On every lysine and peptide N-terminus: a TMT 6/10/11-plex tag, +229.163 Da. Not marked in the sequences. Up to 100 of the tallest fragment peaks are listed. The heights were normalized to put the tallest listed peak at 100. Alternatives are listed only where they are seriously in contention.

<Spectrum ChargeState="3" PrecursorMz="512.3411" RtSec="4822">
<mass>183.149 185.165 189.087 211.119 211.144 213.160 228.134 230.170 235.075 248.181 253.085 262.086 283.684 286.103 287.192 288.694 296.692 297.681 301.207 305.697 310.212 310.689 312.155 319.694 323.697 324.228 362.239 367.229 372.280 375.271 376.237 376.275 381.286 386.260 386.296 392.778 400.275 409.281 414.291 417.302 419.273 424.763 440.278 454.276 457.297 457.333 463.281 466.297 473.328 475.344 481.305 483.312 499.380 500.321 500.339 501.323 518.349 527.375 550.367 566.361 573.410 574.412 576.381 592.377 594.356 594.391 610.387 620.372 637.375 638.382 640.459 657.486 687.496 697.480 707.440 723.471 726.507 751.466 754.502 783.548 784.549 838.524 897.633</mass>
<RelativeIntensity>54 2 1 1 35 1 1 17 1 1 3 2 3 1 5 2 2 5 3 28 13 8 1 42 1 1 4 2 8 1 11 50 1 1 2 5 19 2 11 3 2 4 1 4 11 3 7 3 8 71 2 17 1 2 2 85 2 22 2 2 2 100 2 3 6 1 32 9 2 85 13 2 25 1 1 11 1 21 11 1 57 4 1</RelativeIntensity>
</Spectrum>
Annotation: 376.28 y1 +K, 475.34 y2 +V, 574.41 y3 +V, 687.50 y4 +I, 784.55 y5 +P, 392.78 y5²⁺, 897.63 y6 +L, 287.19 b1 +G, 400.28 b2 +I, 501.32 b3 +T, 638.38 b4 +H, 319.69 b4²⁺, 751.47 b5 +L, 376.24 b5²⁺, 424.76 b6²⁺ +P, 481.31 b7²⁺ +I, 457.33 y2-H2O, 483.31 b3-H2O, 620.37 b4-H2O, 310.69 b4-H2O²⁺, 367.23 b5-H2O²⁺, 372.28 a2, 473.33 a3, 610.39 a4, 723.47 a5, 183.15 LP-CO internal, 185.17 IV-CO internal, 211.14 LP internal, 213.16 IV internal, 310.21 PIV internal, 324.23 LPI internal, 409.28 PIVV internal, 230.17 cleaved tag
Best candidate: GITHLPIVVK
Confidence: 0.99
PTMs: only the fixed ones; Calculated monoisotopic mass: 1534.0012 Da; Precursor mass error: +0.2 ppm; Share of listed intensity explained: 81%; Measured neutral mass: 1534.001 Da; Order not fixed by the main ion series: none

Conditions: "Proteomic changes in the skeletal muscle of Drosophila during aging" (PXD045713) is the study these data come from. Sampled organism(s): Drosophila melanogaster. Experimental condition: run type: fraction series; strain: w1118; material: thorax (skeletal muscle), male; mixed conditions: age 1 week and 8 weeks; fraction: 12. Digestion: trypsin. Acquisition details: instrument Orbitrap Fusion, fragmentation HCD.